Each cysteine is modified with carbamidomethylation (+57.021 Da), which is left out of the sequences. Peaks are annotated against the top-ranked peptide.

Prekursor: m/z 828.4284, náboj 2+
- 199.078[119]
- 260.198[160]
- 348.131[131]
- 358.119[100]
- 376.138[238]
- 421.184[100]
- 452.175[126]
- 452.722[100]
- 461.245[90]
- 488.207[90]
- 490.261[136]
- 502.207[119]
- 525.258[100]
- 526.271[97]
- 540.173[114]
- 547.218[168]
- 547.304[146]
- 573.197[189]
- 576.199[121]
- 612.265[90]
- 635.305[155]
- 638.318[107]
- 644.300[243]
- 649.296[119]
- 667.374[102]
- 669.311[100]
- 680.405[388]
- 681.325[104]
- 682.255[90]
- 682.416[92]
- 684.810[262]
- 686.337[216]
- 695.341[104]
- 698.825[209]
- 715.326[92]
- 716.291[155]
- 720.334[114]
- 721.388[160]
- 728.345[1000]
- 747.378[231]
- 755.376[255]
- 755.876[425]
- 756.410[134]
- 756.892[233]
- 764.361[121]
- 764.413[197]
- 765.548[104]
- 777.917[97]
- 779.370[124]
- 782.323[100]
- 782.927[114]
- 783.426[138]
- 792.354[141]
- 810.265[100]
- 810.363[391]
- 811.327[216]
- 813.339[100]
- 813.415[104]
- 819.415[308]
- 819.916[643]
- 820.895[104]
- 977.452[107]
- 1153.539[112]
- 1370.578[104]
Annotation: 260.198 -> y(2) | 680.405 -> y(6) | 756.410 -> y(14)^2 | 649.296 -> b(13)^2 | 698.825 -> b(14)^2 | 755.376 -> b(15)^2 | 358.119 -> b(4)-H2O | 573.197 -> b(6)-H2O | 819.415 -> p-H2O^2 | 819.916 -> p-NH3^2 | 755.876 -> b(15)^2+i
Proposed peptide: GSACQSGSIKPSHVLK
ID confidence: strong
Modified residues: only the fixed ones | Monoisotopic mass: 1654.8461 Da | Error: -2.3 ppm | Backbone bonds with an ion: 5 of 15 | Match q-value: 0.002 | Measured neutral mass: 1654.842 Da

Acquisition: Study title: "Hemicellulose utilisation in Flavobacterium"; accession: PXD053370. The sample comes from Flavobacterium sp. F52. Conditions of this sample: strain: DSM2064 (UW101); material: whole cells; medium: minimal A medium with xyloglucan. Protein cleavage by trypsin. Mass spectrometer: Orbitrap Fusion.